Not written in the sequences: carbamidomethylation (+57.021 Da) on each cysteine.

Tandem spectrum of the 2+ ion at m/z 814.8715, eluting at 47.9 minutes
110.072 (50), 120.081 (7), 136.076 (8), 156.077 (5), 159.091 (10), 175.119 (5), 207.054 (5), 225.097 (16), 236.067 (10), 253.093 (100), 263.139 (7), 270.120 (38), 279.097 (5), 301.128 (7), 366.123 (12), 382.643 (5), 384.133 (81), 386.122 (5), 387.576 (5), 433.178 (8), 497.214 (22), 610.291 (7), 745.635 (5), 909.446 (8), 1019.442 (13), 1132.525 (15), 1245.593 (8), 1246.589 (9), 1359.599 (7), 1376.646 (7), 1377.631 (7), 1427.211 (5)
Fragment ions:
ion	m/z
y(2)	270.120
y(3)	433.178
y(9)	1019.442
y(10)	1132.525
y(11)	1245.593
y(12)	1376.646
b(2)	253.093
b(3)	384.133
b(4)	497.214
b(5)	610.291
b(8)	909.446
b(12)	1359.599
b(3)-18	366.123
a(2)	225.097
int(YH)	301.128
immonium H	110.072
immonium Y	136.076
y(11) iso1	1246.589
Sequences that fit:
1) DHMILDALTDAYHN, confident
Modified residues: none
Calculated monoisotopic mass: 1627.7301 Da
Mass error: -1.0 ppm
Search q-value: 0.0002
Residues the ladder does not order: D1-H2, D6-L8, T9-A11, H13-N14

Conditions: The proteins underwent trypsin digestion. Precursors were fragmented using HCD; instrument: Q Exactive HF.